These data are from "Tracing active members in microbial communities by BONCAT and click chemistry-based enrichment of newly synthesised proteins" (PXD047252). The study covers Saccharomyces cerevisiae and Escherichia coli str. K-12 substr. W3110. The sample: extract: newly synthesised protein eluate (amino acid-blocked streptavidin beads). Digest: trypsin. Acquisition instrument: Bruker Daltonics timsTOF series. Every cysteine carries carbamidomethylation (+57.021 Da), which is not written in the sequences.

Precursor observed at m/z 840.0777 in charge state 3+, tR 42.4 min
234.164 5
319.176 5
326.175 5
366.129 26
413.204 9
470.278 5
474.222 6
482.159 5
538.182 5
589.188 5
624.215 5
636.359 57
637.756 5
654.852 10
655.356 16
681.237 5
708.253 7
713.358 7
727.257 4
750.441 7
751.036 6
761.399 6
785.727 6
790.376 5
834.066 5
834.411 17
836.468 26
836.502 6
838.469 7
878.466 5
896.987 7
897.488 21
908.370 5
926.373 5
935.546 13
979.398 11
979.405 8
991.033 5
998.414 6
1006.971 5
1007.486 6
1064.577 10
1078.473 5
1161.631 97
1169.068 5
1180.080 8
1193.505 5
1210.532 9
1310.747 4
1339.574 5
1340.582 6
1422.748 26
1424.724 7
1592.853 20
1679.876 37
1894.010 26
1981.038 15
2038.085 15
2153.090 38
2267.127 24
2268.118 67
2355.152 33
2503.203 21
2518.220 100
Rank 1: YSDN[+0.9840]GSTLSAVNFPEVSLPLHGGR (confidence 0.95)
Modified residues: deamidation on N4; Molecular formula: C110H168N30O38; Bonds covered: 17 of 23; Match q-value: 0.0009; Taxon: Escherichia coli; Neutral mass: 2517.211 Da
Ions assigned: 2518.220 -> p; 1161.631 -> y11; 2268.118 -> y22; 636.359 -> y6; 2153.090 -> y21; 1679.876 -> y16; 2355.152 -> y23; 366.129 -> b3; 1894.010 -> y18; 836.468 -> y8; 1422.748 -> y13; 1592.853 -> y15; 834.411 -> p-NH3^3; 655.356 -> y12^2+i; 1981.038 -> y19; 2038.085 -> y20; 935.546 -> y9; 979.398 -> b10-H2O; 654.852 -> y12^2; 1064.577 -> y10; 1210.532 -> b12; 413.204 -> internal PEVS; 708.253 -> b7-H2O; 896.987 -> y17^2; 1340.582 -> b13-NH3; 785.727 -> y23^3; 761.399 -> y14^2; 538.182 -> b5; 991.033 -> y19^2; 1169.068 -> y23-H2O^2; 908.370 -> b9-H2O; 1339.574 -> b13-H2O; 1078.473 -> b11-H2O; 1193.505 -> b12-NH3; 834.066 -> p-H2O^3; 926.373 -> b9